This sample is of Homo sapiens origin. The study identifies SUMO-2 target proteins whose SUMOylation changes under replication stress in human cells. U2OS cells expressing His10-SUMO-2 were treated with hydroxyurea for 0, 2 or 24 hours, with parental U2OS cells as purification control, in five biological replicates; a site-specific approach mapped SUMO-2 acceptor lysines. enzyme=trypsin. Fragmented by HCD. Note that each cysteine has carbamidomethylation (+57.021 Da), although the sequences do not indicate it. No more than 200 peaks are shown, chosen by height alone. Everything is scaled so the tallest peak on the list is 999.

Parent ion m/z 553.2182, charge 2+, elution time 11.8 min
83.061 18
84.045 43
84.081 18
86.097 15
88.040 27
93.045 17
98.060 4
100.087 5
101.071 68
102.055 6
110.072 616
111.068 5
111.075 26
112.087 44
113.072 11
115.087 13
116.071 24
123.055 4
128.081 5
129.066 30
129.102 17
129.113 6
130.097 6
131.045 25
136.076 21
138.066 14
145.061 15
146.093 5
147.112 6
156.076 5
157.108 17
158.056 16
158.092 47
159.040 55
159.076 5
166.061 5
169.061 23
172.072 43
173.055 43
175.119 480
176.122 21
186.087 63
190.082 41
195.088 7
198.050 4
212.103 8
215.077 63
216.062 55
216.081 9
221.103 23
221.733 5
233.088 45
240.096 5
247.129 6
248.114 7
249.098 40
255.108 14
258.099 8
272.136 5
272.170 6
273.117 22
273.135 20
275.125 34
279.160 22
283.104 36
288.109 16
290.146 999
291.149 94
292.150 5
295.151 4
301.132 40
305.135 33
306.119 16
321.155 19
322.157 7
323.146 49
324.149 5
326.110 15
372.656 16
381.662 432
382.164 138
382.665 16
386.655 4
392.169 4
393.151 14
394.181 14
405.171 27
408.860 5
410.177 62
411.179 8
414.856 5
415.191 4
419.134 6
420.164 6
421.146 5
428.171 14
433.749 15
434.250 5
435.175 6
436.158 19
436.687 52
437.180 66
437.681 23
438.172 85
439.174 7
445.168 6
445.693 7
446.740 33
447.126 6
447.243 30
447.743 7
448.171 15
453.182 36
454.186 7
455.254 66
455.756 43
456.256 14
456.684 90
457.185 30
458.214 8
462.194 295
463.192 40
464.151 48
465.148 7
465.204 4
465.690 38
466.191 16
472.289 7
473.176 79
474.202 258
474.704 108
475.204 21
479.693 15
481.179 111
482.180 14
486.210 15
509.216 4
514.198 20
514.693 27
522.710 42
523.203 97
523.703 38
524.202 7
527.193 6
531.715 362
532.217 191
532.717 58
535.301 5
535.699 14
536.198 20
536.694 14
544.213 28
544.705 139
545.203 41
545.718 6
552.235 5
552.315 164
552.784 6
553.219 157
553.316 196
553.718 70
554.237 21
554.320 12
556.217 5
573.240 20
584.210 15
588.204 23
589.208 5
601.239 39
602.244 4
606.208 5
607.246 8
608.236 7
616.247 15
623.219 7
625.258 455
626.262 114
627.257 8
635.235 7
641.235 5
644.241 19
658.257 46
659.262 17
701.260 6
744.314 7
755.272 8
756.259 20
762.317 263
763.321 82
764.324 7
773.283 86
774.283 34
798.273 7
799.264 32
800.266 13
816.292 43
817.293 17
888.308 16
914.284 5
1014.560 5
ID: (carb)-DGQHYGDDR
Match probability: 0.99
Molecular formula: C43H60N16O19
Monoisotopic mass: 1104.4221 Da
Error: -0.2 ppm
Share of listed intensity explained: 66%
Backbone bonds with an ion: 8 of 8
Protein match: Scaffold attachment factor B2 (SAFB2, Q14151)
Location: 796-804
Species: Homo sapiens
Precursor neutral mass: 1104.422 Da
Order not shown by the fragments: none
Interpreted peaks: 84.045 imm(Q-17); 88.040 imm(D); 101.071 imm(Q); 110.072 imm(H); 111.075 imm(H) isotope; 112.087 imm(R-17); 129.113 imm(R); 131.045 a(1); 136.076 imm(Y); 145.061 internal GD-28; 157.108 y(1)-18; 158.092 y(1)-17; 159.040 b(1); 173.055 internal GD; 175.119 y(1); 176.122 y(1) isotope; 186.087 internal GQ; 198.050 b(2)-18; 216.062 b(2); 272.136 y(2)-18; 273.117 y(2)-17; 273.135 internal HY-28; 290.146 y(2); 291.149 y(2) isotope; 292.150 y(2) 2nd isotope; 301.132 internal HY; 323.146 internal GQH; 324.149 internal GQH isotope; 326.110 b(3)-18; 372.656 y(6)-18(2+); 381.662 y(6)(2+); 382.164 y(6)(2+) isotope; 382.665 y(6)(2+) 2nd isotope; 405.171 y(3); 436.687 y(7)-18(2+); 437.180 y(7)-17(2+); 437.681 y(7)-17(2+) isotope; 445.168 y(4)-17; 445.693 y(7)(2+); 453.182 a(4); 454.186 a(4) isotope; 462.194 y(4); 464.151 b(4)-17; 465.690 y(8)-17(2+); 466.191 y(8)-17(2+) isotope; 473.176 internal HYGD; 474.202 y(8)(2+); 474.704 y(8)(2+) isotope; 475.204 y(8)(2+) 2nd isotope; 481.179 b(4); 482.180 b(4) isotope; 486.210 internal GQHY; 544.213 parent-18(2+); 544.705 parent-17(2+); 545.203 parent-17(2+) isotope; 553.219 parent(2+); 553.718 parent(2+) isotope; 607.246 y(5)-18; 608.236 y(5)-17; 616.247 a(5); 625.258 y(5); 626.262 y(5) isotope; 644.241 b(5); 701.260 b(6); 762.317 y(6); 763.321 y(6) isotope; 764.324 y(6) 2nd isotope; 798.273 b(7)-18; 799.264 b(7)-17; 800.266 b(7)-17 isotope; 816.292 b(7); 817.293 b(7) isotope; 914.284 b(8)-17